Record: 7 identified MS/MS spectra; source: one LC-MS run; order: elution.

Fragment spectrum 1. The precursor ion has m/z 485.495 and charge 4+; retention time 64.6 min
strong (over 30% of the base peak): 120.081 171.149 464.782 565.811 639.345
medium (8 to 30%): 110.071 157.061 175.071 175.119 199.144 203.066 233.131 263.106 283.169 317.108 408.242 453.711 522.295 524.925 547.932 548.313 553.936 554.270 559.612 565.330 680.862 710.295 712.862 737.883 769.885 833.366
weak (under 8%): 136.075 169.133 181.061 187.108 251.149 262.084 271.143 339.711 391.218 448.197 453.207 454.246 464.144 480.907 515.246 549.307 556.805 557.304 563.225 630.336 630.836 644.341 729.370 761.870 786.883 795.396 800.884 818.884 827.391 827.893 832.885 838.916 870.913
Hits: {"VVSDNM[Oxidation]FSDLHIPHRR": 0.99}
Chemical formula: C83H131N27O25S | Calculated monoisotopic mass: 1937.9530 Da | Source protein: Uncharacterized protein (5564694, A0A6I8U8Z2) | Organism: Aedes aegypti
Assignments:
  110.071 imm. H
  120.081 imm. F
  171.149 a2
  175.071 internal SD-CO
  175.119 y1
  187.108 internal VS
  199.144 b2
  203.066 internal SD
  251.149 internal LH
  262.084 internal NM[Oxidation]
  283.169 y4(2+)
  317.108 internal SDN
  339.711 y5(2+)
  391.218 internal PHR
  408.242 y6(2+)
  453.207 internal SDLH
  464.144 internal SDNM[Oxidation]
  464.782 y7(2+)
  515.246 b5
  522.295 y8(2+)
  556.805 y9-H2O(2+)
  557.304 y9-H2O(2+)+i
  565.330 y4
  565.811 y9(2+)
  630.336 y10-H2O(2+)
  630.836 y10-NH3(2+)
  639.345 y10(2+)
  680.862 y11-CH4SO(2+)
  712.862 y11(2+)
  737.883 y12-CH4SO(2+)
  769.885 y12(2+)
  795.396 y13-CH4SO(2+)
  818.884 y13-NH3(2+)
  827.391 y13(2+)
  827.893 y13(2+)+i
  838.916 y14-CH4SO(2+)
  870.913 y14(2+)

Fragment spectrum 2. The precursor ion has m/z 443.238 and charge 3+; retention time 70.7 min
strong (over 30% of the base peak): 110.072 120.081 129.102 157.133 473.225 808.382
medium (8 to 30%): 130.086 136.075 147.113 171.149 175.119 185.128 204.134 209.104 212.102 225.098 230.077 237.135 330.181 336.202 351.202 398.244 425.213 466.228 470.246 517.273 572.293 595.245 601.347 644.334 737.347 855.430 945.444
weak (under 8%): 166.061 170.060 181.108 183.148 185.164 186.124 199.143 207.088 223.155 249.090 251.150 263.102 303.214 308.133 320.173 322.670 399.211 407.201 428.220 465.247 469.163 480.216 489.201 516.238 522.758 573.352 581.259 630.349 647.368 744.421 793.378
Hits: {"AIVVHAGVDDFGK": 0.99}
Chemical formula: C60H94N16O18 | Calculated monoisotopic mass: 1326.6932 Da
Assignments:
  110.072 imm. H
  120.081 imm. F
  129.102 y1-H2O
  130.086 y1-NH3
  147.113 y1
  157.133 a2
  171.149 internal VV-CO
  181.108 internal HA-CO
  185.128 b2
  186.124 y2-H2O
  199.143 internal VV
  204.134 y2
  209.104 internal HA
  237.135 internal VH
  263.102 internal DF
  336.202 internal VVH
  351.202 y3
  466.228 y4
  473.225 y9(2+)
  522.758 y10(2+)
  572.293 y11(2+)
  573.352 b6-H2O
  581.259 y5
  737.347 y7
  808.382 y8
  945.444 y9

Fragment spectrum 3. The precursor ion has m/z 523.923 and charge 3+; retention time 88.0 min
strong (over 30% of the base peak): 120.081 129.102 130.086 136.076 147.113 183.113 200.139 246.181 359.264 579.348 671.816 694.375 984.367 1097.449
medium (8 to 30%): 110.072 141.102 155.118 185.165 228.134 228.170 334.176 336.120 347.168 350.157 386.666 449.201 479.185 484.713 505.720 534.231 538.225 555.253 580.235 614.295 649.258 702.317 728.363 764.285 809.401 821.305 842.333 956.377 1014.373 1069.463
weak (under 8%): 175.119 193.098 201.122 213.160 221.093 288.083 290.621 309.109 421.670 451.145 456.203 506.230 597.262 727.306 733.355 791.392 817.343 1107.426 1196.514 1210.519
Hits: {"NLDRDFDDGYIVK": 0.99}
Chemical formula: C69H104N18O24 | Calculated monoisotopic mass: 1568.7471 Da | Source protein: AAEL009599-PA (AaeL_AAEL009599, A0A1S4FMX8) | Organism: Aedes aegypti
Assignments:
  120.081 imm. F
  129.102 y1-H2O
  130.086 y1-NH3
  136.076 imm. Y
  147.113 y1
  185.165 internal IV-CO
  193.098 internal GY-CO
  200.139 a2
  213.160 internal IV
  221.093 internal GY
  228.134 b2
  228.170 y2-H2O
  246.181 y2
  288.083 internal DDG
  334.176 internal GYI
  336.120 internal DGY
  359.264 y3
  449.201 internal DGYI
  451.145 internal DDGY
  534.231 internal DRDF
  579.348 y5
  597.262 b5-NH3
  671.816 y11(2+)
  694.375 y6
  728.363 y12(2+)
  791.392 y7-H2O
  809.401 y7

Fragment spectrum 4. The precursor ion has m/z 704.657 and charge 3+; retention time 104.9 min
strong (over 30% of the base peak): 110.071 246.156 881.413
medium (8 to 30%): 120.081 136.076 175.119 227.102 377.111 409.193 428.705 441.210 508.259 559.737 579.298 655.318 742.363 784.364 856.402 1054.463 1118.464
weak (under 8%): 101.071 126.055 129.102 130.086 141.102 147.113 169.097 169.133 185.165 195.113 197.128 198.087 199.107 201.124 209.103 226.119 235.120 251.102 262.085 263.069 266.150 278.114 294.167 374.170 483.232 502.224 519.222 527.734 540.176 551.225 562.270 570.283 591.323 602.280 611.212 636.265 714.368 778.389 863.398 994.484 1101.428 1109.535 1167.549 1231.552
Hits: {"RHDVAYNM[Oxidation]DIPEFFDAR": 0.99}
Chemical formula: C93H134N26O29S | Calculated monoisotopic mass: 2110.9531 Da
Assignments:
  110.071 imm. H
  120.081 imm. F
  136.076 imm. Y
  175.119 y1
  199.107 internal PE-CO
  227.102 internal PE
  246.156 y2
  262.085 internal NM[Oxidation]
  263.069 internal M[Oxidation]D
  278.114 internal YN
  294.167 b2
  374.170 internal PEF
  377.111 internal NM[Oxidation]D
  409.193 b3
  428.705 b7(2+)
  441.210 y7(2+)
  502.224 b8(2+)
  508.259 b4
  540.176 internal YNM[Oxidation]D
  551.225 b9-NH3(2+)
  559.737 b9(2+)
  562.270 b5-NH3
  579.298 b5
  636.265 internal PEFFD
  655.318 y5
  714.368 a6
  742.363 b6
  784.364 y6
  856.402 b7
  863.398 y7-H2O
  881.413 y7
  1054.463 b9-CH4SO
  1118.464 b9
  1167.549 b10-CH4SO
  1231.552 b10

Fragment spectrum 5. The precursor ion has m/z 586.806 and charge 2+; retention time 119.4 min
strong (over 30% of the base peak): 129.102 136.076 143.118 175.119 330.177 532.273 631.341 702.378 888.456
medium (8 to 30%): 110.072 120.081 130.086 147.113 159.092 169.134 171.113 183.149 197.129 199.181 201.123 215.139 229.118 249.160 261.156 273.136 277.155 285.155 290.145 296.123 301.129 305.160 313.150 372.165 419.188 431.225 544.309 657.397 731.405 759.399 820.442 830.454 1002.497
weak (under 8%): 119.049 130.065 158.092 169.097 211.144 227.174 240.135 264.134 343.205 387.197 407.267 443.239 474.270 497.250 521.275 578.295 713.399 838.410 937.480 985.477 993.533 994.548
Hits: {"GLNWAVLEDR": 0.99}
Chemical formula: C52H81N15O16 | Calculated monoisotopic mass: 1171.5986 Da | Source protein: AAEL009599-PA (AaeL_AAEL009599, A0A1S4FMX8) | Organism: Aedes aegypti
Assignments:
  143.118 a2
  158.092 y1-NH3
  159.092 imm. W
  171.113 b2
  175.119 y1
  285.155 b3
  290.145 y2
  372.165 internal NWA
  419.188 y3
  532.273 y4
  578.295 p-NH3(2+)
  631.341 y5
  702.378 y6
  888.456 y7
  985.477 y8-NH3
  1002.497 y8

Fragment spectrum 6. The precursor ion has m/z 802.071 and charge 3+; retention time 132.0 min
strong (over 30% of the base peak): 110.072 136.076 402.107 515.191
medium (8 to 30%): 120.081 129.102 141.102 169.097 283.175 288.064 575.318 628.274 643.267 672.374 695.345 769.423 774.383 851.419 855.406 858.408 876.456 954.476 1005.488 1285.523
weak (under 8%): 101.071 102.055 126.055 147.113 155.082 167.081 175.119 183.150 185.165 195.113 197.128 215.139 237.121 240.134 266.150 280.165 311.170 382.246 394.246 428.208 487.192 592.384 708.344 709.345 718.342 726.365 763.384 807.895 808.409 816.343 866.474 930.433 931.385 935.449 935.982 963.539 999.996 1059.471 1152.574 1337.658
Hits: {"NRFPPNEVLGQFELTDESAIK": 0.90}
Chemical formula: C107H166N28O35 | Calculated monoisotopic mass: 2403.2070 Da
Assignments:
  101.071 imm. Q
  102.055 imm. E
  120.081 imm. F
  129.102 y1-H2O
  147.113 y1
  428.208 b7(2+)
  709.345 b6-NH3
  726.365 b6
  763.384 y7
  855.406 b7
  876.456 y8
  954.476 b8
  1152.574 y10
  1337.658 y12

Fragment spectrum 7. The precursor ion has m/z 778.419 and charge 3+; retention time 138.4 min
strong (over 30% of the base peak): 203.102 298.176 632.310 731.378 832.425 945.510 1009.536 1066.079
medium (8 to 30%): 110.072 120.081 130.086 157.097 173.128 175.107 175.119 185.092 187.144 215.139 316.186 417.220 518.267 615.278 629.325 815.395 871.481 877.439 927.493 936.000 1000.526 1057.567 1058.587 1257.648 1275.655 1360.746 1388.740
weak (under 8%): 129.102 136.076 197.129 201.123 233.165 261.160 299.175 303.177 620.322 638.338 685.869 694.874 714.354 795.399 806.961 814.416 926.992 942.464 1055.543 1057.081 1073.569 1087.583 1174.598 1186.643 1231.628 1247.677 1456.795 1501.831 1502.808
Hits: {"TTLFEERPLSTLLTVNTNQR": 0.99}
Chemical formula: C101H169N29O34 | Calculated monoisotopic mass: 2332.2387 Da
Assignments:
  120.081 imm. F
  173.128 internal LS-CO
  175.107 a2
  175.119 y1
  185.092 b2-H2O
  187.144 internal TL-CO
  197.129 internal TL-H2O
  201.123 internal LS
  203.102 b2
  215.139 internal TL
  233.165 internal LF-CO
  261.160 internal LF
  298.176 b3-H2O
  303.177 y2
  316.186 b3
  417.220 y3
  518.267 y4
  615.278 y5-NH3
  629.325 b11-H2O(2+)
  632.310 y5
  638.338 b11(2+)
  685.869 b12-H2O(2+)
  694.874 b12(2+)
  714.354 y6-NH3
  731.378 y6
  806.961 y14(2+)
  814.416 y7-H2O
  815.395 y7-NH3
  832.425 y7
  871.481 y15(2+)
  877.439 b7
  926.992 y16-H2O(2+)
  927.493 y8-H2O
  936.000 y16(2+)
  945.510 y8
  1000.526 y17-H2O(2+)
  1009.536 y17(2+)
  1057.081 y18-H2O(2+)
  1057.567 y18-NH3(2+)
  1058.587 y9
  1066.079 y18(2+)
  1087.583 b9
  1257.648 b11-H2O
  1275.655 b11
  1360.746 a12
  1388.740 b12
  1501.831 b13

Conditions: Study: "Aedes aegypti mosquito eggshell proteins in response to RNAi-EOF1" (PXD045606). Material from Aedes aegypti aegypti was analysed. Experimental condition: material: eggshell from mature ovarian follicles; extract: 6 M guanidine hydrochloride extraction, gel band; time: 4 days after blood meal. The peptides come from proteins digested with trypsin. MS/MS acquired on Q Exactive Plus.